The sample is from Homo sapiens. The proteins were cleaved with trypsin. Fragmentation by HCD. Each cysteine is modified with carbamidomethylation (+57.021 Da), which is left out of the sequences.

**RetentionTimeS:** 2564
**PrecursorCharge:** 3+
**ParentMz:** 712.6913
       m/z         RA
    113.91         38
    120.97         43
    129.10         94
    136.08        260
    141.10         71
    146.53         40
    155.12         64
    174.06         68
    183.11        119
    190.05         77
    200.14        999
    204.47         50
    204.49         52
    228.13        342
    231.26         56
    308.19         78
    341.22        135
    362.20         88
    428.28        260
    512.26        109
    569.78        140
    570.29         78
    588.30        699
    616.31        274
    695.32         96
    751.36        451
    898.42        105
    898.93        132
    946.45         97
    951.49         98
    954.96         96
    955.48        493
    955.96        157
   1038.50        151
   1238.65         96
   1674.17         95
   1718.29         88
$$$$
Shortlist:
* NLLYQEHSISSIYPESQK [90%]
Modifications: none
Chemical formula: C95H146N24O32
Theoretical neutral mass: 2135.0535 Da
Precursor error: -0.7 ppm
Matched intensity: 58%
Source protein: Serine/threonine-protein kinase WNK3 (WNK3, Q9BYP7)
Position in protein: 1119-1136
Precursor neutral mass: 2135.052 Da
Order not fixed by the main ion series: N1-L2, Y4-I9, S11-I12, P14-E15, S16-K18
Labelled peaks: 362.20: y3 | 588.30: y5 | 751.36: y6 | 951.49: y8 | 1038.50: y9 | 898.42: y15++ | 954.96: y16++ | 228.13: b2 | 341.22: b3 | 129.10: y1-H2O | 570.29: y5-H2O | 946.45: y16-NH3++ | 200.14: a2 | 136.08: imm. Y